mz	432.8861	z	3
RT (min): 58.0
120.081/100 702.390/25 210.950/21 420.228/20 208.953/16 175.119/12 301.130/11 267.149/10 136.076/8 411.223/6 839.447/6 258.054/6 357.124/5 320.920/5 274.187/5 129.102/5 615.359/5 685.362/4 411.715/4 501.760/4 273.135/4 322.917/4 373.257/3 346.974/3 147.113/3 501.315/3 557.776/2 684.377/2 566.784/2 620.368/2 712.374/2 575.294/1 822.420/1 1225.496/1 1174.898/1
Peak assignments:
175.119 → y1 +R
274.187 → y2 +V
373.257 → y3 +V
501.315 → y4 +Q
615.359 → y5 +N
702.390 → y6 +S
839.447 → y7 +H
420.228 → y7²⁺
501.760 → y8²⁺ +Y
575.294 → y9²⁺ +F
684.377 → y6-H2O
685.362 → y6-NH3
822.420 → y7-NH3
411.223 → y7-H2O²⁺
411.715 → y7-NH3²⁺
566.784 → y9-NH3²⁺
267.149 → a2
273.135 → int YH-CO
301.130 → int YH
120.081 → imm F
136.076 → imm Y
Candidate peptides:
- FFYHSNQVVR [0.99]
Modifications: none; Chemical formula: C61H85N17O15; Calculated monoisotopic mass: 1295.6411 Da; Error: -3.6 ppm; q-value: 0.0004; Protein: Acetyl-CoA carboxylase 1 (ACACA, Q13085); Position in protein: 1137-1146; Precursor neutral mass: 1295.636 Da; Residues whose order the peaks leave open: none

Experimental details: Organism of origin: Homo sapiens. Experimental condition: strain: MDA-MB-231; material: cell lysate; extract: RNA pull-down with biotinylated antisense probe, on-bead tryptic digest. The enzyme used for digestion was trypsin. These are HCD spectra acquired on Orbitrap Exploris 480.